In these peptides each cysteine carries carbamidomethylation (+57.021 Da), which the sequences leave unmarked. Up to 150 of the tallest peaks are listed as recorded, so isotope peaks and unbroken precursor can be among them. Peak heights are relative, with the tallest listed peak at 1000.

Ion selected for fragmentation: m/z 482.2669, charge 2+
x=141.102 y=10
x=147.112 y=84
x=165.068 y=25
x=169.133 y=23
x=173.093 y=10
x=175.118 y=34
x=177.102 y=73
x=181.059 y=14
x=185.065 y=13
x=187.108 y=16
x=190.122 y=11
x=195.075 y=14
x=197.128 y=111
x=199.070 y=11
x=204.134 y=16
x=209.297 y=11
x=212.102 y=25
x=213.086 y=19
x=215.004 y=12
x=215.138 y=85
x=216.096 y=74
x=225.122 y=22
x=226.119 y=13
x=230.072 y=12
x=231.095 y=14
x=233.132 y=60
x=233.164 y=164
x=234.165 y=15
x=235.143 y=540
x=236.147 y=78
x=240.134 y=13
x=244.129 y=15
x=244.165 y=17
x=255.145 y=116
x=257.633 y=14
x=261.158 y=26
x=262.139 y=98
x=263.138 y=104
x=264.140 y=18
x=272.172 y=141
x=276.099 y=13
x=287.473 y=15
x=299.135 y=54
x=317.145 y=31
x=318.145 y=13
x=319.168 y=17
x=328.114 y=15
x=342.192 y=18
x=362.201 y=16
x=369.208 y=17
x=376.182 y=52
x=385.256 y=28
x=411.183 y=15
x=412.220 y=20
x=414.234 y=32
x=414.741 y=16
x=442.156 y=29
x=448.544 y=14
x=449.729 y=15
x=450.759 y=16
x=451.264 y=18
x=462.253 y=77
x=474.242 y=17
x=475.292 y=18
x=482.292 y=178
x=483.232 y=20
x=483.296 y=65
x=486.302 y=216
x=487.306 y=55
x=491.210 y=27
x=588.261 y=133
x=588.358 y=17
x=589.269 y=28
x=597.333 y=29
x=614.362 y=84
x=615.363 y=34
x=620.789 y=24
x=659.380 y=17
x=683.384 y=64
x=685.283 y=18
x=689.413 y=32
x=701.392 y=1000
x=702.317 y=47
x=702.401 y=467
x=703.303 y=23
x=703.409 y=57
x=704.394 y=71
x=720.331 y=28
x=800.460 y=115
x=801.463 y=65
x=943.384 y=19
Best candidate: YVSQTIPR
Posterior probability: 0.99
PTMs: none
Formula: C43H70N12O13
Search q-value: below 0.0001
Protein: Probable chemoreceptor glutamine deamidase CheD (cheD, Q6MJE9)
Residues: 63-70
Protein's organism: Bdellovibrio bacteriovorus
Neutral mass: 962.519 Da
Residues the ladder does not order: none
Fragment matches: y1 at 175.118; y2 at 272.172; y3 at 385.256; y4 at 486.302; y5 at 614.362; y6 at 701.392; y7 at 800.460; b2 at 263.138; y2-NH3 at 255.145; y5-NH3 at 597.333; y6-H2O at 683.384; y6-H2O++ at 342.192; a2 at 235.143; internal VS at 187.108; internal TI-H2O at 197.128; internal TI at 215.138; internal SQ at 216.096; internal SQT-H2O at 299.135; internal SQT at 317.145; a2 M+1 at 236.147; b2 M+1 at 264.140; internal SQT M+1 at 318.145; y4 M+1 at 487.306; y5 M+1 at 615.363; y6 M+1 at 702.401; y6 M+2 at 703.409; y7 M+1 at 801.463

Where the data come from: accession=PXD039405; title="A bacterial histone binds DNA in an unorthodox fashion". The study tests whether the histone-fold protein Bd0055 is an abundant chromatin component in the predatory bacterium Bdellovibrio bacteriovorus. Label-free proteomics was done on whole cell extracts of attack-phase cells and on sucrose-gradient fractions (soluble top fraction versus nucleoid fraction) to measure protein abundance and nucleoid enrichment. This deposit holds whole cell extract runs and top-fraction runs, each in duplicate. Recorded for this sample: organism: Bdellovibrio bacteriovorus; material: cells; extract: whole cell extract; method: Q Exactive, HCD, 120 min gradient. Protease used: trypsin. Fragmentation | HCD.